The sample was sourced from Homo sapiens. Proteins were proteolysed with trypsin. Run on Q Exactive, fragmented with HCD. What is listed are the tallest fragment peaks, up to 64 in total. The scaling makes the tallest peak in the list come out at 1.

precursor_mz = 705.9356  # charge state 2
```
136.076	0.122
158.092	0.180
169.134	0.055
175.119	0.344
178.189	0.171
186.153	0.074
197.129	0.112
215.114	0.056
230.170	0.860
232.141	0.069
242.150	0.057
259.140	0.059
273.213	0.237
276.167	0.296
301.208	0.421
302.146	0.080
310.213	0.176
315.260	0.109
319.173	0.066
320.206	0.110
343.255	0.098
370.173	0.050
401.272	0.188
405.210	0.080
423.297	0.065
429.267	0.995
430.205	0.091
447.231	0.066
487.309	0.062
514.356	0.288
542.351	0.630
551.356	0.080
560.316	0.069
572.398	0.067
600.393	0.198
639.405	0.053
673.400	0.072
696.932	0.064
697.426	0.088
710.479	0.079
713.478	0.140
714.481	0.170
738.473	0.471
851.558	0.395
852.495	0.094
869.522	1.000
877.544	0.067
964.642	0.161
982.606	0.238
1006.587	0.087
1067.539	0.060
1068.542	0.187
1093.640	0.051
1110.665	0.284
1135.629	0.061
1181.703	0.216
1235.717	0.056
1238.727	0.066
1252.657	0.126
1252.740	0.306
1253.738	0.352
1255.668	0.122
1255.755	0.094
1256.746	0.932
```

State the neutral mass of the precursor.
Result 1409.857 Da; calc: (m/z − 1.00728) × 2.

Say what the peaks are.
175.119: y1; 232.141: y2; 319.173: y3; 447.231: y4; 560.316: y5; 673.400: y6; 869.522: y8; 982.606: y9; 1110.665: y10; 301.208: b1; 429.267: b2; 542.351: b3; 639.405: b4; 738.473: b5; 851.558: b6; 964.642: b7; 158.092: y1-NH3; 215.114: y2-NH3; 302.146: y3-NH3; 430.205: y4-NH3; 852.495: y8-NH3; 1093.640: y10-NH3; 273.213: a1; 401.272: a2; 514.356: a3; 710.479: a5; 696.932: precursor-H2O^2; 697.426: precursor-NH3^2; 169.134: internal PV-CO; 197.129: internal PV; 242.150: internal QL; 310.213: internal LPV; 423.297: internal LPVL; 551.356: internal PVLLQ; 230.170: intact tag

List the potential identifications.
(tmt)-AQLPVLLQSGR
Match confidence: 99%
Further peaks fit a co-eluting peptide: (tmt)-ISGLIYEETR, 2+, precursor 705.40. Ions: 276.167: y2; 405.210: y3; 487.309: b3; 600.393: b4; 713.478: b5; 1067.539: y9